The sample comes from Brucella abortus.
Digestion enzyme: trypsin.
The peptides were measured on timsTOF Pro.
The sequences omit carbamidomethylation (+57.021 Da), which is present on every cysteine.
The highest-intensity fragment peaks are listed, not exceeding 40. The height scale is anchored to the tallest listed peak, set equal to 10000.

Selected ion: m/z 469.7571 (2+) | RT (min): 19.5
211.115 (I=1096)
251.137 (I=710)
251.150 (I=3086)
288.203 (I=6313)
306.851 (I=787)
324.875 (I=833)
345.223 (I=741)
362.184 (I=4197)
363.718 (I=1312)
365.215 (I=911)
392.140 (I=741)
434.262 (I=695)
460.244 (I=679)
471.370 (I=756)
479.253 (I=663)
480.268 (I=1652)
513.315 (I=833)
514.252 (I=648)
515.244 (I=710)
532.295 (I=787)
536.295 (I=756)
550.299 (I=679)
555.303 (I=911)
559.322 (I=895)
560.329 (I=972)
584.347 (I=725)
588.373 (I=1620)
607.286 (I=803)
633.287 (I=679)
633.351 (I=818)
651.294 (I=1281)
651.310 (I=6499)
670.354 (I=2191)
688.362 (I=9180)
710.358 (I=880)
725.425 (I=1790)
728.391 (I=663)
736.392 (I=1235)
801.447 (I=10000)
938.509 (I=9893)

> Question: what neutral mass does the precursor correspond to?
The m/z less the proton mass (1.00728), all multiplied by 2, is 937.500 Da.

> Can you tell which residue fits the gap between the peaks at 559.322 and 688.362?
A difference of 129.040 is observed; it matches glutamate (E), residue mass 129.043.

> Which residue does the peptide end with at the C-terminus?
Arginine [R].

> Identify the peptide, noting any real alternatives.
HLEVGDIR
Confidence: 0.99

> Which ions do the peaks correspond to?
251.150 (b2); 288.203 (y2); 362.184 (b3-18); 559.322 (y5); 651.310 (b6); 670.354 (y6-18); 688.362 (y6); 801.447 (y7); 938.509 (prec)